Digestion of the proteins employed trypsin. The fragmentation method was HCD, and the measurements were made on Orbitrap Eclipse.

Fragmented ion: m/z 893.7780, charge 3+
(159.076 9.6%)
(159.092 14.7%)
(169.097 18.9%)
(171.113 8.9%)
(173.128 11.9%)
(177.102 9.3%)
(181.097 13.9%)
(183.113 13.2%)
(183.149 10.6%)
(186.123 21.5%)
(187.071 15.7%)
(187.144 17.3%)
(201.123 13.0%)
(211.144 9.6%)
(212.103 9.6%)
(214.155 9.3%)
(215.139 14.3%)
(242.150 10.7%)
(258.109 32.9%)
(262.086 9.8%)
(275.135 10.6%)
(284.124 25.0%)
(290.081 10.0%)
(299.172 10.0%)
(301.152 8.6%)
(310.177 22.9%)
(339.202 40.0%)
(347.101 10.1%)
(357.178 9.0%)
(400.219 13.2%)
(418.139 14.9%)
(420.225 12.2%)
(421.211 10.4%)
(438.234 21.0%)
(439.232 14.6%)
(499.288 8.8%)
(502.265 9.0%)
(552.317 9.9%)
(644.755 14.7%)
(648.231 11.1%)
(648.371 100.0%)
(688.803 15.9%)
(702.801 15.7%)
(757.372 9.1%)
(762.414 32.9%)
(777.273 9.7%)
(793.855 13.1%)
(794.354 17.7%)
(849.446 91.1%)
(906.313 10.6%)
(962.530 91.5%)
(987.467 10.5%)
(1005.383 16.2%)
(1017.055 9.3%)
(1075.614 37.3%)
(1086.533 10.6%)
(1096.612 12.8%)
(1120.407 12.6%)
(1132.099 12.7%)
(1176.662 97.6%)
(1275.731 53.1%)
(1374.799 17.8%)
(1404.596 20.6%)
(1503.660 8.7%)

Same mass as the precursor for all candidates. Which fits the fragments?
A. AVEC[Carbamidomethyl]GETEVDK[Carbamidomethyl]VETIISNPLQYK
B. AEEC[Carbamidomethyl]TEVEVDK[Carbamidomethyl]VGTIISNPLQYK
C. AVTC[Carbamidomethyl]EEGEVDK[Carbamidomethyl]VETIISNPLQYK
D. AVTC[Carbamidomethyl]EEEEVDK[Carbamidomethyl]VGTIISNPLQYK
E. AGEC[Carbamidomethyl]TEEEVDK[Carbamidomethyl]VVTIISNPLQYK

Answer: E
Matching b and y ions: 10 for A, 9 for B, 10 for C, 10 for D and 20 for E.

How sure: 85%
Peak labels: y5 at 648.371, y10 at 1176.662, y8 at 962.530, y7 at 849.446, y11 at 1275.731, PLQ internal at 339.202, y9 at 1075.614, b3 at 258.109, y6 at 762.414, y2 at 310.177, y3 at 438.234, b12 at 1404.596, y12 at 1374.799, b14-H2O++ 13C at 794.354, TI-CO internal at 187.144, b9 at 1005.383, b12++ at 702.801, GE internal at 187.071, b4 at 418.139, b11-NH3++ at 644.755, TI internal at 215.139, VDK[Carbamidomethyl] internal at 400.219, VT-H2O internal at 183.113, b14-H2O++ at 793.855, VT internal at 201.123, b10 at 1120.407, y3-H2O at 420.225, VT-CO internal at 173.128, b6 at 648.231, LQ internal at 242.150, PL-CO internal at 183.149, b8 at 906.313, y3-NH3 at 421.211, GEC[Carbamidomethyl] internal at 347.101, EC[Carbamidomethyl] internal at 290.081, C[Carbamidomethyl]T internal at 262.086, b7 at 777.273, GE-CO internal at 159.076, NP internal at 212.103, PL internal at 211.144, LQ-CO internal at 214.155, PLQY internal at 502.265, VDK[Carbamidomethyl]V internal at 499.288, b13 at 1503.660, DK[Carbamidomethyl] internal at 301.152